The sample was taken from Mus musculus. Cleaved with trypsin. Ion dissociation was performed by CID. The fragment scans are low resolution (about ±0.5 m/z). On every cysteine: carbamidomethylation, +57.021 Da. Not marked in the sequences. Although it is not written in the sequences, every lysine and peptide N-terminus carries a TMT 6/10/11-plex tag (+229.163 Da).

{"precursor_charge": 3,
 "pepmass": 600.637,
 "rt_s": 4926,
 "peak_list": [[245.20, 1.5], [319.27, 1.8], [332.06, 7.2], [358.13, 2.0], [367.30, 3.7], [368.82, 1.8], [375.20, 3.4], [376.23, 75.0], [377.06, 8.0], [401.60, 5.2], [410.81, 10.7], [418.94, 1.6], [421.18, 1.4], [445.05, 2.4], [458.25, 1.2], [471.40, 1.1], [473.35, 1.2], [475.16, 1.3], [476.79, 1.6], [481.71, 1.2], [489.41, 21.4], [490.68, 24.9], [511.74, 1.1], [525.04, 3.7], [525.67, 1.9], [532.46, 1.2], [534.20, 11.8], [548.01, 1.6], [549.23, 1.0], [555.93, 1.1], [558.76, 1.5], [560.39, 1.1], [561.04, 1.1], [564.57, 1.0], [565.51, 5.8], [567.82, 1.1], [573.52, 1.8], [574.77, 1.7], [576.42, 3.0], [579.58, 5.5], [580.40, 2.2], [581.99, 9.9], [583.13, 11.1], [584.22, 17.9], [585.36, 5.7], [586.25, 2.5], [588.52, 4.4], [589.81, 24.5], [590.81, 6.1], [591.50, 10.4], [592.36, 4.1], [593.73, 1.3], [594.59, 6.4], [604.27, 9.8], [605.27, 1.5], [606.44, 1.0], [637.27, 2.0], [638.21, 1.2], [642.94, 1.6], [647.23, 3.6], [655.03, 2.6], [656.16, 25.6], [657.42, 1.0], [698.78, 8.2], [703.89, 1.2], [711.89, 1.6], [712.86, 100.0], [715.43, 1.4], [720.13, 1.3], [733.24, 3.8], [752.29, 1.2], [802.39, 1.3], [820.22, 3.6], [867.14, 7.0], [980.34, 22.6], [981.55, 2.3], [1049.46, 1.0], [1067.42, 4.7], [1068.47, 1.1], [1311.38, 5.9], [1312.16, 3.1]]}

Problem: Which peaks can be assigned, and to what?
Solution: [(376.23, "y1 +K"), (489.41, "y2 +I"), (604.27, "y3 +D"), (733.24, "y4 +E"), (367.30, "y4^2"), (820.22, "y5 +S"), (410.81, "y5^2"), (867.14, "b5"), (980.34, "b6 +I"), (490.68, "b6^2"), (1067.42, "b7 +S"), (534.20, "b7^2"), (1311.38, "b9 +ED"), (656.16, "b9^2"), (712.86, "b10^2 +I"), (401.60, "y5-H2O^2"), (589.81, "b8-H2O^2 or y8^2"), (594.59, "parent-H2O^3"), (377.06, "y1 iso1"), (605.27, "y3 iso1"), (1068.47, "b7 iso1")]

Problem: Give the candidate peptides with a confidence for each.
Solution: YDDEDISEDIK (0.99)

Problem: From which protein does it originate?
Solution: V-type proton ATPase subunit H (Atp6v1h, Q8BVE3), residues 326 to 336.